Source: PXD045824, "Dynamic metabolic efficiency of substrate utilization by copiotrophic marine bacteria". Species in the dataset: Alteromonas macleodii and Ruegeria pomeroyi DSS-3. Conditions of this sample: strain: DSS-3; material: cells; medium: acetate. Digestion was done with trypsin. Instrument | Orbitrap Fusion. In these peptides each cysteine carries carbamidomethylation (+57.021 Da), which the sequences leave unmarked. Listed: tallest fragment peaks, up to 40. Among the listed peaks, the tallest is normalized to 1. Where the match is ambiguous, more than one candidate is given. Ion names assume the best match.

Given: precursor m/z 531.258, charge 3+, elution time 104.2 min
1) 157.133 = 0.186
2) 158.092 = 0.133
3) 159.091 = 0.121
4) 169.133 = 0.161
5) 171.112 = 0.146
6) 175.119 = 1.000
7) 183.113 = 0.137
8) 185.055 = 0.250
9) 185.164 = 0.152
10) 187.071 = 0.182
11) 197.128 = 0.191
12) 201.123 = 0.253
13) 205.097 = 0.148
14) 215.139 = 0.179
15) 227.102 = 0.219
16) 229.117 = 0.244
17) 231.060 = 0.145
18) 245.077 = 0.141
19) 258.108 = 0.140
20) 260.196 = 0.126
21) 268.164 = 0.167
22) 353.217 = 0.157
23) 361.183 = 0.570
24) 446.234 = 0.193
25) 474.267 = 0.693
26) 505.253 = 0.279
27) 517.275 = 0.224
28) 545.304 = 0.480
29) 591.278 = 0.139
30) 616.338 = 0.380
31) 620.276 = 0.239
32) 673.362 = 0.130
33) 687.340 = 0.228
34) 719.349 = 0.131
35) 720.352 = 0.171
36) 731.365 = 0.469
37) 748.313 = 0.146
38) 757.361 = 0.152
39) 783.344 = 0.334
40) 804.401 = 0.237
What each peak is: 175.119 is y1, 361.183 is y3, 474.267 is y4, 545.304 is y5, 616.338 is y6, 731.365 is y7, 748.313 is b7, 158.092 is y1-NH3, 258.108 is internal DAA
Match: AGFDEVEIDAALADR
Confidence in the match: almost certain
Monoisotopic mass: 1590.7526 Da
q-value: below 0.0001
Species: Ruegeria pomeroyi
Neutral mass: 1590.752 Da
Residues whose order the peaks leave open: A1-E7, A13-D14